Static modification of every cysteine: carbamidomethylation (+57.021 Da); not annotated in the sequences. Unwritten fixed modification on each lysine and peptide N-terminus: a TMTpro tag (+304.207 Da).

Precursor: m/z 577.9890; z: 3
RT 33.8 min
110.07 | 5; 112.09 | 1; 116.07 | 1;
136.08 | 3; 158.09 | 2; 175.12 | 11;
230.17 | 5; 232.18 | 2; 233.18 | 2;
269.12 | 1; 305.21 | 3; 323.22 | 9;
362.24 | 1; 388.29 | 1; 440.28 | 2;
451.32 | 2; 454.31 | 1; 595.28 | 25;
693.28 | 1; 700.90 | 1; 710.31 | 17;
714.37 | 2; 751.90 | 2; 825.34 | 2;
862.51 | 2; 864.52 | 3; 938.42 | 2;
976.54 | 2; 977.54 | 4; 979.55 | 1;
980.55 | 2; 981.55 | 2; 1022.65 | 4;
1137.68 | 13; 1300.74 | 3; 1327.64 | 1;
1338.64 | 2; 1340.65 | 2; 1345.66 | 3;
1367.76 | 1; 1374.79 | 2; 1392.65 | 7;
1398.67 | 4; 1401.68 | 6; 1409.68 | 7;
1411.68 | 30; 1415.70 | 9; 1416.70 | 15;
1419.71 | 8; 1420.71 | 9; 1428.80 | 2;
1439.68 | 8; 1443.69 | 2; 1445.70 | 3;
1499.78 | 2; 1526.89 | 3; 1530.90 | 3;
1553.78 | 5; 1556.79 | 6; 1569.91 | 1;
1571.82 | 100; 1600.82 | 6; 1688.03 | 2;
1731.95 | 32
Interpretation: GKLDDYQER
Confidence: 99%
PTMs: only the fixed ones | Molecular formula: C63[13C]14H124N16[15N]4O24 | Calculated mass: 1730.9448 Da | Precursor mass error: +0.2 ppm | Bond coverage: 8 of 8 | Measured neutral mass: 1730.945 Da
Annotated peaks: 112.09 (R-NH3 immonium) | 136.08 (Y immonium) | 158.09 (y1-NH3) | 175.12 (y1) | 305.21 (intact tag) | 362.24 (b1) | 454.31 (b3^2) | 595.28 (y4) | 693.28 (y5-NH3) | 710.31 (y5) | 825.34 (y6) | 938.42 (y7) | 1022.65 (b4) | 1137.68 (b5) | 1300.74 (b6) | 1428.80 (b7) | 1731.95 (precursor)

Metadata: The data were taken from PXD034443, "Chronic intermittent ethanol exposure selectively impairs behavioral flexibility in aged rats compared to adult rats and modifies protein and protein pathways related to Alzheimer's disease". The sample was sourced from Rattus norvegicus. Conditions of this sample: material: hippocampus; time: aged (70 weeks old at start); tmt mix: ethanol gavage and water gavage rats; fraction: 24. Peptides were produced with trypsin as the protease. The mass spectrometer was Q Exactive HF.